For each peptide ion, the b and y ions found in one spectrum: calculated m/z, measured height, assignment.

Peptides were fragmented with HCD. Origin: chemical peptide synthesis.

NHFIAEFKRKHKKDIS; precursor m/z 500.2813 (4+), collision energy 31
106.050 34 y1
110.071 12 immonium H
219.134 3 y2
252.109 53 b2
364.208 6 y6^2
399.178 16 b3
429.595 50 y10^3
462.256 3 y4
470.258 9 b11^3
472.609 3 y11^3
494.256 12 b8^2
496.288 100 y12^3
512.262 16 b4
533.982 12 y13^3
570.354 9 y9^2
583.005 41 y14^3
590.351 6 y5
593.997 19 b14^3
628.692 9 y15^3
631.692 22 b15^3
643.888 22 y10^2
708.410 12 y11^2
712.341 12 b6
743.928 31 y12^2

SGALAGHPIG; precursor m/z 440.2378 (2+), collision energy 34
145.061 100 b2
189.123 5 y2
216.098 99 b3
286.176 86 y3
329.182 7 b4
332.692 5 y7^2
400.219 2 b5
423.235 11 y4
480.257 23 y5
551.294 70 y6
594.299 3 b7
664.378 22 y7
735.415 7 y8
792.436 3 y9

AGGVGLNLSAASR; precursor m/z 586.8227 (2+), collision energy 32
129.066 4 b2
175.119 5 y1
186.087 25 b3
262.151 5 y2
285.156 12 b4
333.188 7 y3
342.177 7 b5
404.225 13 y4
455.261 3 b6
491.257 46 y5
494.283 2 y10^2
551.304 2 y12^2
569.304 4 b7
604.341 28 y6
682.388 2 b8
718.384 66 y7
831.468 20 y8
888.490 100 y9
987.558 2 y10
1044.580 2 y11

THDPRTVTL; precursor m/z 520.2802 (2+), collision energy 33
132.102 2 y1
233.150 5 y2
239.114 35 b2
354.141 20 b3
354.675 1 b6^2
404.209 4 b7^2
454.733 4 b8^2
469.756 22 y8^2
686.420 100 y6
801.446 12 y7
807.411 3 b7

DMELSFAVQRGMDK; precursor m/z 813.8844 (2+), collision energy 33
147.113 14 y1
247.075 71 b2
262.140 15 y2
376.117 100 b3
393.180 3 y3
417.219 1 y7^2
450.202 9 y4
452.737 2 y8^2
489.201 14 b4
526.271 7 y9^2
569.787 21 y10^2
576.233 8 b5
606.303 11 y5
626.329 27 y11^2
690.851 18 y12^2
723.302 1 b6
734.361 21 y6
756.371 12 y13^2
794.339 4 b7
833.430 28 y7
904.467 45 y8
1051.535 40 y9
1138.567 76 y10
1177.567 3 b10
1234.589 8 b11
1251.651 23 y11
1365.629 6 b12
1380.694 10 y12
1480.656 9 b13

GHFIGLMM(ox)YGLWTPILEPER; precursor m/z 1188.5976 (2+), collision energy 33
175.119 8 y1
195.088 58 b2
342.156 100 b3
401.214 43 y3
455.240 16 b4
512.262 22 b5
530.257 12 y4
625.346 29 b6
643.341 10 y5
756.386 14 b7
853.478 49 y7
903.422 7 b8
954.525 25 y8
1066.485 5 b9
1123.506 4 b10
1140.605 24 y9
1236.590 5 b11
1253.689 7 y10
1310.710 29 y11
1422.670 3 b12
1473.774 16 y12
1523.717 1 b13
1620.809 3 y13
1751.849 3 y14
1921.955 2 y16

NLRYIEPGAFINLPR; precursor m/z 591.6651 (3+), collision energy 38
175.119 12 y1
228.134 16 b2
272.172 35 y2
384.235 23 b3
385.256 19 y3
395.216 1 b6^2
443.743 1 b7^2
472.253 3 b8^2
492.785 7 y9^2
499.299 100 y4
507.772 5 b9^2
547.299 20 b4
612.383 74 y5
660.383 24 b5
759.451 55 y6
773.430 4 y13^2
789.425 76 b6
830.488 23 y7
887.510 45 y8
943.500 22 b8
984.562 28 y9
1014.537 24 b9
1113.605 1 y10
1161.605 9 b10

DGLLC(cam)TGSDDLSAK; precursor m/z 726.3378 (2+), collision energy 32
147.113 5 y1
173.056 7 b2
218.150 6 y2
286.140 100 b3
305.182 17 y3
399.224 11 b4
418.266 14 y4
527.229 7 y10^2
533.293 11 y5
559.254 2 b5
583.772 2 y11^2
648.320 5 y6
717.324 2 b7
735.352 8 y7
792.373 40 y8
893.421 62 y9
1053.452 72 y10
1166.536 23 y11